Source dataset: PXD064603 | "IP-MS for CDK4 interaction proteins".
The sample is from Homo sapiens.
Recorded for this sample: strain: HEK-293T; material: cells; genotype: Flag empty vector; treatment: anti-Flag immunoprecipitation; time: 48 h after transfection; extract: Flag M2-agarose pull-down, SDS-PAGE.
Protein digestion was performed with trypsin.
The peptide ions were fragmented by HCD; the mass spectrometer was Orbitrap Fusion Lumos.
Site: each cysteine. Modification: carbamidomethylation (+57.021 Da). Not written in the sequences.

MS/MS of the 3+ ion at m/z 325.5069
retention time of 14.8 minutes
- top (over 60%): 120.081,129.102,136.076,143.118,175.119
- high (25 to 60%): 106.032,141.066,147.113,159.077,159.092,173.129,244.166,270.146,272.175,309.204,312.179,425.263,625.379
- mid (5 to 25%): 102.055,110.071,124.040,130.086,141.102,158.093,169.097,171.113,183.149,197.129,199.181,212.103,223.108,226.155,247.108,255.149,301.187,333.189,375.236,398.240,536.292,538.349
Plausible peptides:
#1 GEYSILHR: 0.99
Chemical formula: C43H67N13O13
Theoretical neutral mass: 973.4981 Da
Precursor error: +0.8 ppm
Share of listed intensity explained: 33%
Protein: Phospholipase D2 (PLD2, O14939)
Position in protein: 713-720
Protein's organism: Homo sapiens
Neutral mass: 973.499 Da
Order taken from the database: G1-Y3
Annotation: y1 175.12, y2 312.18, y3 425.26, y4 538.35, y5 625.38, y1-NH3 158.09, a2 159.08, Imm-E 102.06, Imm-H 110.07, Imm-Y 136.08